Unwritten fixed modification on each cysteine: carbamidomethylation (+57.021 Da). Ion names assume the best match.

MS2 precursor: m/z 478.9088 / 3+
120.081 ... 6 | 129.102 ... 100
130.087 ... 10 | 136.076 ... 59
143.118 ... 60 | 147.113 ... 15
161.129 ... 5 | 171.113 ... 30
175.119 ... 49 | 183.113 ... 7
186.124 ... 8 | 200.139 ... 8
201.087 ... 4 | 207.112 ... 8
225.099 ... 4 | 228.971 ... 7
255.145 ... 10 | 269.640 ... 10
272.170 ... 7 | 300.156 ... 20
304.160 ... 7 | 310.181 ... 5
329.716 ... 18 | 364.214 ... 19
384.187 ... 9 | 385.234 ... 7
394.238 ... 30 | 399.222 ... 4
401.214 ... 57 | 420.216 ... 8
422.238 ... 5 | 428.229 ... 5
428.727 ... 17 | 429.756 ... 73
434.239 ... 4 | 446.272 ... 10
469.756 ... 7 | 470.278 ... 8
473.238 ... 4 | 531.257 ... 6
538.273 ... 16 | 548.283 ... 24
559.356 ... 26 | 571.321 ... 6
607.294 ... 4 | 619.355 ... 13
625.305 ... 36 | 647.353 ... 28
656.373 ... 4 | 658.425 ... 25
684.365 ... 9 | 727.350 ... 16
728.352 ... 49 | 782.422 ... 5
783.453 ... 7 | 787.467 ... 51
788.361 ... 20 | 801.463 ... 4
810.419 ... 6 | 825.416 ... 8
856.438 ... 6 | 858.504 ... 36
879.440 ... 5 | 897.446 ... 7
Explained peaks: imm F at 120.081, imm Y at 136.076, y1 at 175.119, b2-NH3 at 183.113, b2 at 200.139, y4++ at 269.640, y2 at 304.160, y3-NH3 at 384.187, y3 at 401.214, b4 at 434.239, prec-NH3+++ at 473.238, b5-NH3 at 531.257, y4 at 538.273, b5 at 548.283, y5-H2O at 607.294, a6 at 619.355, y5 at 625.305, b6 at 647.353, a7 at 782.422, y6 at 788.361, b7 at 810.419, b8-H2O at 879.440, b8 at 897.446
Interpretation: GK[+14.0157]SFNVYSHPER
Estimated confidence: 85%
Competing matches: none of these - 15%
Modifications: methylation on K2 | Elemental formula: C64H95N19O19 | Share of listed intensity explained: 34% | Bonds covered: 9 of 11 | Residues the ladder does not order: G1-K2, S3-F4

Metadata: Conditions of this sample: organism: Metallosphaera javensis; material: whole cells; treatment: none (host monoculture). enzyme=trypsin. Instrument: Orbitrap Exploris 480 (fragmentation by HCD).